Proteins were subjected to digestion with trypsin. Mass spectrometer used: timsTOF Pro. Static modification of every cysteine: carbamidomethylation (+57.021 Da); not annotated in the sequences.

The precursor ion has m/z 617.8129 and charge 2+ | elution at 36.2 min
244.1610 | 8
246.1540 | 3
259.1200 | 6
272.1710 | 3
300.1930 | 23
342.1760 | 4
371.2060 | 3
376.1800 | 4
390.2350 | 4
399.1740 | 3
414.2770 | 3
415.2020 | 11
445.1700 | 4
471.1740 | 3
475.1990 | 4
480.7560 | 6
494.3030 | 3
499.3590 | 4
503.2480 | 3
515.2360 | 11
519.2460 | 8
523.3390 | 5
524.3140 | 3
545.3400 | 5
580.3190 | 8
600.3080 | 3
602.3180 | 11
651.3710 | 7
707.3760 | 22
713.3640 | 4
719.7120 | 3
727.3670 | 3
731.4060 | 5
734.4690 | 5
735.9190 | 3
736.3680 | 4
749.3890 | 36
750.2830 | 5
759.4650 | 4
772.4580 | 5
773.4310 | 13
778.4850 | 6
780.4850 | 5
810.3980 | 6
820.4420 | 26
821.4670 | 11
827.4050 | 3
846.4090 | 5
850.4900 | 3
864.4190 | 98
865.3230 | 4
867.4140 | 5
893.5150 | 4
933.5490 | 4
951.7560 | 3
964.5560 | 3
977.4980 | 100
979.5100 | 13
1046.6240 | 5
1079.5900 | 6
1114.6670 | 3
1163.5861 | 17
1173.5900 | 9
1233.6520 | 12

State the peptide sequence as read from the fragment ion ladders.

The uncharged mass of the precursor at m/z 617.8129 (2+) is 1233.611 Da.

We read the y series from the C-terminus, starting from water plus a proton (19.018):
y 503.2480: +484.2302 = an unassigned stretch
y 602.3180: +99.0700 = V
y 749.3890: +147.0710 = F
y 864.4190: +115.0300 = D
y 977.4980: +113.0790 = L/I
y 1163.5861: +186.0881 = W
Subtract the last y ion from the whole peptide (MH+): 71.03 = A

From a start of one proton (1.007), the b ions read from the N-terminal end:
b 371.2060: +370.1987 = an unassigned stretch
b 846.4090: +475.2030 = an unassigned stretch
The last b ion falls 370.20 short of MH+ minus water, which corresponds to an unassigned stretch

Across the two ladders, b 846.4090 to the complement of y 503.2480: 114.03 = N

Result: AWLDFVN{370.20}, incomplete where a mass is shown. L is written for L/I.

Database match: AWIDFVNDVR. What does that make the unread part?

Gap 370.20 -> DVR (370.196)
The peptide's calculated mass is 1233.614 Da.

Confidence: confident
Peak assignments: 503.25: y4+, 602.32: y5+, 749.39: y6+, 864.42: y7+, 977.50: y8+, 1163.59: y9+, 371.21: b3+, 846.41: b7+